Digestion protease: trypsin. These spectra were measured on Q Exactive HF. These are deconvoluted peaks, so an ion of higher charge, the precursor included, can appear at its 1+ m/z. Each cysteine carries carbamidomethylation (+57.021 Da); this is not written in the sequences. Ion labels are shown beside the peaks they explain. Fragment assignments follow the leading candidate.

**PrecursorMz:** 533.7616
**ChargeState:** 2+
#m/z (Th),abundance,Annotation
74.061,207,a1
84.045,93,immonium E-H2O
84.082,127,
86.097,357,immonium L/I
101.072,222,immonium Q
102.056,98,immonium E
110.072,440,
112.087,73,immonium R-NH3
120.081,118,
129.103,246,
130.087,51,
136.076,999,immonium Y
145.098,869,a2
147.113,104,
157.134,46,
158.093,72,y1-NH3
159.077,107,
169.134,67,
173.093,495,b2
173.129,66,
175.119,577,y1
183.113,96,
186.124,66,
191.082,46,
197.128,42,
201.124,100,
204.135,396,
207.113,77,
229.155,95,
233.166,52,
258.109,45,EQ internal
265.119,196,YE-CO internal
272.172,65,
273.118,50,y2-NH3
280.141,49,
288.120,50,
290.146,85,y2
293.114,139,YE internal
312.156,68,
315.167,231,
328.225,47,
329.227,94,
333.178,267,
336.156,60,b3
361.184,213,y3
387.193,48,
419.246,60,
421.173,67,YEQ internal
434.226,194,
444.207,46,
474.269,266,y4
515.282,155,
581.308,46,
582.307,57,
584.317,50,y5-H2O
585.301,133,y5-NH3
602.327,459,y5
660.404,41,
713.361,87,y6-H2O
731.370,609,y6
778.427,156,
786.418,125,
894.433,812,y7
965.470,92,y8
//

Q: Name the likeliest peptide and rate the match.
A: TAYEQLADR (prob. 0.99)

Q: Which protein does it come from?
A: Major membrane protein I (mmpI3, A0ABY3YTV6), residues 199 to 207.

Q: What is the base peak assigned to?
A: The ion immonium Y gives the peak at m/z 136.076; it corresponds to the immonium ion of tyrosine.

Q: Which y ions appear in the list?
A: y1, y2, y3, y4, y5, y6, y7 and y8.